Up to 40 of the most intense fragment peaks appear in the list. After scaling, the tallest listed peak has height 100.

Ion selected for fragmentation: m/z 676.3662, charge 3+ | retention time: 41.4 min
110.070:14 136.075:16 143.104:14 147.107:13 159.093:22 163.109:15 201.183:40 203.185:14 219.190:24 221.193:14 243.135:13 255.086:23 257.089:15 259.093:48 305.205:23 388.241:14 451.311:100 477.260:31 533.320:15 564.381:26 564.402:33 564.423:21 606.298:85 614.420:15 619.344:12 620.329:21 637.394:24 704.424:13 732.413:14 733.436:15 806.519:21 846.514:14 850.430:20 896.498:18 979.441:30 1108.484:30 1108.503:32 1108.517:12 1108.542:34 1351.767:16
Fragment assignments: 451.31 -> y1 +K[iTRAQ8plex]; 564.40 -> y2 +L; 806.52 -> y4 +EI; 477.26 -> b2 +[iTRAQ8plex]-GD; 606.30 -> b3 +E; 850.43 -> b5 +PF; 1108.52 -> b7 +EE
Hits:
#1 [iTRAQ8plex]-GDEPFEELEILK[iTRAQ8plex] (0.99)
Intensity explained: 31%
Bond coverage: 7 of 11
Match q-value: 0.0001
Neutral mass: 2026.077 Da
Residues whose order the peaks leave open: G1-D2, P4-F5, E9-I10

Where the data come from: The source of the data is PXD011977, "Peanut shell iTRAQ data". Sample source (organism): Arachis hypogaea. The protein sample was treated with trypsin for digestion. Instrument: TripleTOF 5600.